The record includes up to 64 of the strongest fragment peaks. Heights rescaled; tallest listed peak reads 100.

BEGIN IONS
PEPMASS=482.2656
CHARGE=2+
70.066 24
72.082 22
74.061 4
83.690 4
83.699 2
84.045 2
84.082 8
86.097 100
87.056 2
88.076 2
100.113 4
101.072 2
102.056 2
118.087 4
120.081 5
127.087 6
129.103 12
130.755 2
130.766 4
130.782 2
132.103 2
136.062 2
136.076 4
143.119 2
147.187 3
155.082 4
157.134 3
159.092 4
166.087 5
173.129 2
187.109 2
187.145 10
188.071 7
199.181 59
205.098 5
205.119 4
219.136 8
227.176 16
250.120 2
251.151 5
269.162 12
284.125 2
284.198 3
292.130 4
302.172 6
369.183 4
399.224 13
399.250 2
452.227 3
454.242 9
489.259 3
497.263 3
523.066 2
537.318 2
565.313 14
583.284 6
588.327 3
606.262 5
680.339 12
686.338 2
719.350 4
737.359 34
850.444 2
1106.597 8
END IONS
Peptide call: LLGPEGQHL (prob. 99%)
PTMs: none; Share of listed intensity explained: 60%; Bonds covered: 7 of 8; Protein match: Protein mono-ADP-ribosyltransferase PARP10 (PARP10, Q53GL7); Location: 524-532; Observed mass: 962.517 Da; Order not fixed by the main ion series: G6-Q7
Labelled peaks: {"Imm-P": 70.066, "Imm-E-H2O": 84.045, "Imm-L/I": 86.097, "Imm-Q": 101.072, "Imm-E": 102.056, "int GP-CO": 127.087, "y1": 132.103, "int GP": 155.082, "a2": 199.181, "b2": 227.176, "y2-H2O": 251.151, "y2": 269.162, "int GPE": 284.125, "b3": 284.198, "y7(2+)": 369.183, "y4": 454.242, "y5": 583.284, "y6": 680.339, "y7-H2O": 719.350, "y7": 737.359, "y8": 850.444}

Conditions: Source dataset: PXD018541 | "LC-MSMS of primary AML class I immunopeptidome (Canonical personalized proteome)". Sampled organism(s): Homo sapiens. The study sought tumor-specific antigens for an anti-leukemia vaccine by deep profiling of MHC class I-presented peptides from primary acute myeloid leukemia samples of 19 patients. Immunopeptidomes were searched against personalized canonical proteomes derived from each patient's RNA sequencing. One patient sample was expanded as a xenograft tumor in immunodeficient mice. The sample: material: leukemic blasts; clinical group: acute myeloid leukemia; extract: MHC class I peptides. Take into account that no protease digestion was applied to these peptides. Instrument for these spectra: Q Exactive HF.